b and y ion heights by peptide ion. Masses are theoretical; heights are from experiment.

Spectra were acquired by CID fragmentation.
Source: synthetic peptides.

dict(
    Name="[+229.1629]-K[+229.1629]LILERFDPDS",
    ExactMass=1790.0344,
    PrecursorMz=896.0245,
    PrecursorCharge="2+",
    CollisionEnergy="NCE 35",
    data={587.428: (1, "b1"), 606.416: (2, "b6^2"), 736.326: (1, "y6"), 737.463: (100, "b8^2"), 813.596: (1, "b3"), 843.503: (35, "b10^2"), 865.369: (1, "y7"), 1055.723: (2, "b5")}
)

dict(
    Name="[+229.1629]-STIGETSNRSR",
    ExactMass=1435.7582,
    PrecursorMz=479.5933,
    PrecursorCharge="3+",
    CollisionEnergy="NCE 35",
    data={175.119: (23, "y1"), 209.630: (3, "y3^2"), 262.151: (9, "y2"), 266.651: (3, "y4^2"), 310.167: (6, "y5^2"), 317.202: (6, "b1"), 360.691: (100, "y6^2"), 418.252: (23, "y3"), 425.212: (6, "y7^2"), 453.723: (17, "y8^2"), 510.265: (6, "y9^2"), 531.334: (26, "b3"), 532.295: (9, "y4"), 560.789: (6, "y10^2"), 588.355: (37, "b4"), 619.327: (6, "y5"), 631.831: (31, "b10^2"), 717.398: (51, "b5"), 818.446: (3, "b6"), 906.439: (3, "y8")}
)

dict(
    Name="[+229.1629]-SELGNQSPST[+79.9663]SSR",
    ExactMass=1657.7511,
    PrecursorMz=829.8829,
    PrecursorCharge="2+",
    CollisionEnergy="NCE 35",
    data={262.151: (11, "y2"), 317.202: (12, "b1"), 349.183: (73, "y3"), 357.645: (2, "y6^2"), 401.161: (2, "y7^2"), 446.245: (40, "b2"), 465.190: (2, "y8^2"), 522.211: (4, "y9^2"), 530.197: (7, "y4"), 550.722: (4, "y10^2"), 559.329: (32, "b3"), 607.264: (2, "y11^2"), 616.350: (48, "b4"), 617.229: (27, "y5"), 671.785: (5, "y12^2"), 714.282: (75, "y6"), 730.393: (43, "b5"), 801.314: (50, "y7"), 858.452: (74, "b6"), 929.372: (3, "y8"), 945.484: (100, "b7"), 1042.537: (13, "b8"), 1043.415: (14, "y9"), 1100.437: (17, "y10"), 1129.569: (12, "b9"), 1213.521: (62, "y11"), 1310.583: (2, "b10"), 1342.563: (3, "y12"), 1397.615: (1, "b11"), 1484.647: (4, "b12")}
)

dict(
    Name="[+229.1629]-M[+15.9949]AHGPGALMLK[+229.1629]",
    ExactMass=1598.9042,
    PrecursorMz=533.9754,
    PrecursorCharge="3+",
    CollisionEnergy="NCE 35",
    data={293.154: (8, "b3^2"), 310.704: (1, "y3^2"), 321.665: (7, "b4^2"), 367.246: (4, "y4^2"), 370.192: (4, "b5^2"), 376.276: (58, "y1"), 377.206: (17, "b1"), 398.702: (23, "b6^2"), 402.764: (22, "y5^2"), 434.221: (98, "b7^2"), 448.243: (5, "b2"), 479.801: (21, "y7^2"), 489.360: (78, "y2"), 490.763: (100, "b8^2"), 508.312: (42, "y8^2"), 556.283: (58, "b9^2"), 576.842: (2, "y9^2"), 585.302: (26, "b3"), 612.825: (42, "b10^2"), 620.400: (73, "y3"), 642.323: (16, "b4"), 733.484: (25, "y4"), 804.521: (5, "y5"), 861.543: (3, "y6"), 867.434: (1, "b7"), 958.596: (1, "y7"), 1015.617: (2, "y8")}
)

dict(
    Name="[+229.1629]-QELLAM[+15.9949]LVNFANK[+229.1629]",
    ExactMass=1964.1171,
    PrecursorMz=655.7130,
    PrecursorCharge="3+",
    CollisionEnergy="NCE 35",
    data={354.716: (3, "y4^2"), 358.229: (2, "b1"), 376.276: (39, "y1"), 411.737: (18, "y5^2"), 461.271: (5, "y6^2"), 487.271: (5, "b2"), 490.319: (100, "y2"), 517.813: (3, "y7^2"), 561.356: (77, "y3"), 591.331: (15, "y8^2"), 600.355: (8, "b3"), 626.850: (8, "y9^2"), 683.392: (2, "y10^2"), 708.424: (25, "y4"), 713.440: (8, "b4"), 739.934: (10, "y11^2"), 784.477: (10, "b5"), 804.455: (13, "y12^2"), 822.467: (64, "y5"), 921.536: (7, "y6"), 931.512: (20, "b6"), 1044.596: (15, "b7"), 1143.665: (20, "b8"), 1257.707: (5, "b9")}
)

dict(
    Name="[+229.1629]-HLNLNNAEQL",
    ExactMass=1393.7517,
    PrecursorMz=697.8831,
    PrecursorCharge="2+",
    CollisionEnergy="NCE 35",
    data={260.160: (4, "y2"), 367.229: (2, "b1"), 389.203: (1, "y3"), 460.240: (3, "y4"), 468.267: (6, "b6^2"), 480.313: (4, "b2"), 503.785: (17, "b7^2"), 568.307: (33, "b8^2"), 574.283: (6, "y5"), 594.356: (3, "b3"), 632.336: (100, "b9^2"), 688.326: (32, "y6"), 707.440: (5, "b4"), 801.410: (1, "y7"), 821.483: (6, "b5"), 915.453: (1, "y8"), 935.526: (7, "b6"), 1006.563: (11, "b7"), 1135.606: (19, "b8")}
)

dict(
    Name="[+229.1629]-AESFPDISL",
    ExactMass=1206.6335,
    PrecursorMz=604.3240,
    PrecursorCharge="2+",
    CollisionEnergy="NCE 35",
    data={219.134: (43, "y2"), 332.218: (2, "y3"), 430.250: (5, "b2"), 517.282: (7, "b3"), 544.298: (55, "y5"), 664.350: (77, "b4"), 876.430: (30, "b6"), 989.514: (100, "b7"), 1076.546: (2, "b8")}
)

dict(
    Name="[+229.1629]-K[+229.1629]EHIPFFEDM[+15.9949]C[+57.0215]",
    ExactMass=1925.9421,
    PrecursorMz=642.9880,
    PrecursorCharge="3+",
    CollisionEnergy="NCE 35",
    data={326.084: (8, "y2"), 358.739: (4, "b2^2"), 427.268: (17, "b3^2"), 441.111: (6, "y3"), 483.810: (45, "b4^2"), 532.337: (2, "b5^2"), 570.153: (3, "y4"), 606.247: (22, "y9^2"), 679.405: (30, "b7^2"), 716.471: (2, "b2"), 717.222: (5, "y5"), 743.927: (52, "b8^2"), 801.440: (76, "b9^2"), 853.530: (1, "b3"), 874.958: (100, "b10^2"), 961.343: (14, "y7"), 966.614: (5, "b4")}
)

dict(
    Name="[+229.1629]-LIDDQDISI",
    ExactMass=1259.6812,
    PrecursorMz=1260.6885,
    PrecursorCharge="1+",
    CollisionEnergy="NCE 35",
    data={456.338: (6, "b2"), 571.365: (22, "b3"), 686.392: (47, "b4"), 814.451: (8, "b5"), 929.478: (100, "b6"), 1042.562: (62, "b7"), 1129.594: (40, "b8")}
)

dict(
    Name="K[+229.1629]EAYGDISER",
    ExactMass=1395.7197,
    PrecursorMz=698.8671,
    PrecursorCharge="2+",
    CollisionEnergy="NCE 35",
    data={304.162: (1, "y2"), 391.194: (3, "y3"), 447.232: (1, "b6^2"), 455.717: (1, "y8^2"), 487.308: (24, "b2"), 503.774: (1, "b7^2"), 504.278: (82, "y4"), 520.238: (1, "y9^2"), 547.290: (1, "b8^2"), 558.345: (8, "b3"), 611.811: (5, "b9^2"), 619.305: (4, "y5"), 676.326: (42, "y6"), 721.408: (6, "b4"), 778.430: (4, "b5"), 839.389: (4, "y7"), 893.457: (100, "b6"), 910.427: (16, "y8"), 1006.541: (11, "b7"), 1039.469: (2, "y9"), 1093.573: (4, "b8"), 1222.615: (17, "b9")}
)